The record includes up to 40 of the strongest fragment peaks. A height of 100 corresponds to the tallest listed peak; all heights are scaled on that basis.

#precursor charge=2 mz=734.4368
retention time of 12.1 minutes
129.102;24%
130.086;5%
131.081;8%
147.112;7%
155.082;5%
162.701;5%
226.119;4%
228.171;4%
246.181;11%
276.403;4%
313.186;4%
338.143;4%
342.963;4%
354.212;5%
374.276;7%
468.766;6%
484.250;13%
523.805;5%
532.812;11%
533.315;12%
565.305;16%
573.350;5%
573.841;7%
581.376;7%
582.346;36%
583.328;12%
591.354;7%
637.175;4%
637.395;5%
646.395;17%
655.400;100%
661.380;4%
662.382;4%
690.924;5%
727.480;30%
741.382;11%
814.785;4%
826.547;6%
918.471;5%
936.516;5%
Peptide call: SAPGGGSKVPQKKVK
Confidence in the match: very high
PTMs: none; Elemental formula: C64H114N20O19; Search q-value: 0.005; Taxon: Homo sapiens; Neutral mass: 1466.859 Da; Order not fixed by the main ion series: P3-K8, P10-K12
Fragment ions: y1-H2O (129.10), y1-NH3 (130.09), a2 (131.08), y1 (147.11), int PG (155.08), int PQ (226.12), y2-H2O (228.17), y2 (246.18), int PQK (354.21), y3 (374.28), int PGGGSK (484.25), int PQKKV (581.38), y13-H2O++ (646.40), y13++ (655.40), b14++ (661.38), y14++ (690.92), y6 (727.48), b9 (741.38), y7 (826.55)

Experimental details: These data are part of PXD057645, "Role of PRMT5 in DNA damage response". Sample from Homo sapiens. Proteolysis: trypsin. Mass spectrometer Orbitrap Exploris 240, fragmentation HCD.